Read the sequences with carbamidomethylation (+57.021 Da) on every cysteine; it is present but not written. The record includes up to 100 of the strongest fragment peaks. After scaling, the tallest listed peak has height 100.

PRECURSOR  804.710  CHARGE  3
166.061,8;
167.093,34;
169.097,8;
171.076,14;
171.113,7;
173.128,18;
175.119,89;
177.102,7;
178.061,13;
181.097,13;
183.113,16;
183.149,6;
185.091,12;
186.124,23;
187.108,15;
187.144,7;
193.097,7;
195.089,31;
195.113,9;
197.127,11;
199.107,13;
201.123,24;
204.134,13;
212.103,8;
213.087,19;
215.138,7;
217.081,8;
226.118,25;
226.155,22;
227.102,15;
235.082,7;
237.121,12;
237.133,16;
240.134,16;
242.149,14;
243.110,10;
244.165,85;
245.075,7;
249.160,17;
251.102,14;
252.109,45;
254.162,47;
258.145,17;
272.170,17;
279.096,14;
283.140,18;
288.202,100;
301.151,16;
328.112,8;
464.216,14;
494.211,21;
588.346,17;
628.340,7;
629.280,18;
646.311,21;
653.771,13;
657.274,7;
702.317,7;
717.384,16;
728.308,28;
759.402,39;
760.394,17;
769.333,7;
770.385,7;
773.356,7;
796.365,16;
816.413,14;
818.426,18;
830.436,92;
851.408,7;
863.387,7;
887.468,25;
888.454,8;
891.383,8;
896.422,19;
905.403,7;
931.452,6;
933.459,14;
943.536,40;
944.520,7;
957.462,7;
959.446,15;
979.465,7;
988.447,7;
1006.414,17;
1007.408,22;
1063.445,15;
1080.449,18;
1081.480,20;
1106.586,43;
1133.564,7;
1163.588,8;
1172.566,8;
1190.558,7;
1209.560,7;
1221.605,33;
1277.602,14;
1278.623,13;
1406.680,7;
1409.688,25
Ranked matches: {"[Acetyl]-GYEQHAYDGKDYIALNEDLR": "99%"}
PTMs: acetylation on the N-terminus
Calculated mass: 2411.1030 Da
Matched intensity: 30%
Backbone bonds with an ion: 10 of 19
From protein: Putative HLA class I histocompatibility antigen, alpha chain H (HLA-H, P01893)
Location: 136-155
Taxon: Homo sapiens
Ions assigned: 175.119 y1+, 288.202 y2+, 301.151 int. DGK, 464.216 int. YDGK, 629.280 y5-NH3+, 646.311 y5+, 653.771 b11++, 657.274 b5+, 728.308 b6+, 759.402 y6+, 830.436 y7+, 943.536 y8+, 1106.586 y9+, 1221.605 y10+

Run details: Sample organism: Homo sapiens. The study builds a deep protein sequence database for metastatic melanoma lymph node metastases in search of biomarkers. This dataset holds four patient metastases analysed with an offline strong cation exchange (SCX) step before LC-MS/MS, with each salt-step fraction injected in technical replicate. A sister dataset analysed ten metastases without fractionation. The sample: material: lymph node metastasis tissue; clinical group: metastatic melanoma; extract: tryptic peptides, SCX fractionated; method: nano-LC C18, Q Exactive top10 DDA; fraction: SCX fraction 500 mM KCl. The digestion used trypsin. Fragmentation method: HCD.